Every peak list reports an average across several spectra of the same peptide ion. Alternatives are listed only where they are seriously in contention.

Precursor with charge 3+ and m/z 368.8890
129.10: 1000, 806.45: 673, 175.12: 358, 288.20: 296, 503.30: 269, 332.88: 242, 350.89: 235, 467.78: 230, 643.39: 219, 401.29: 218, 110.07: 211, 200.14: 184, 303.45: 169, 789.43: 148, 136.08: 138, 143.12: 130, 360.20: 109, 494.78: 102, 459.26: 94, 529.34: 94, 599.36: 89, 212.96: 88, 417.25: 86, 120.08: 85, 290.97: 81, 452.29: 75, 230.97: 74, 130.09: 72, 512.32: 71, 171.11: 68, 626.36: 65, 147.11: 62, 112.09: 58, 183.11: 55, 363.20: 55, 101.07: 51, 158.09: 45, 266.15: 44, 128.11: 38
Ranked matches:
1. VAKYNQLIR [high, 99%]
Formula: C50H85N15O13
Share of listed intensity explained: 56%
Order taken from the database: none
Marked peaks:
| m/z | ion |
|---|---|
| 101.07 | immonium Q |
| 112.09 | immonium R-17 |
| 136.08 | immonium Y |
| 143.12 | a2 |
| 158.09 | y1-17 |
| 171.11 | b2 |
| 175.12 | y1 |
| 200.14 | int AK |
| 288.20 | y2 |
| 363.20 | int AKY |
| 401.29 | y3 |
| 459.26 | y7-17(2+) |
| 467.78 | y7(2+) |
| 494.78 | y8-17(2+) |
| 503.30 | y8(2+) |
| 512.32 | y4-17 |
| 529.34 | y4 |
| 626.36 | y5-17 |
| 643.39 | y5 |
| 789.43 | y6-17 |
| 806.45 | y6 |

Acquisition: Source species: Escherichia coli. Frag. method: HCD.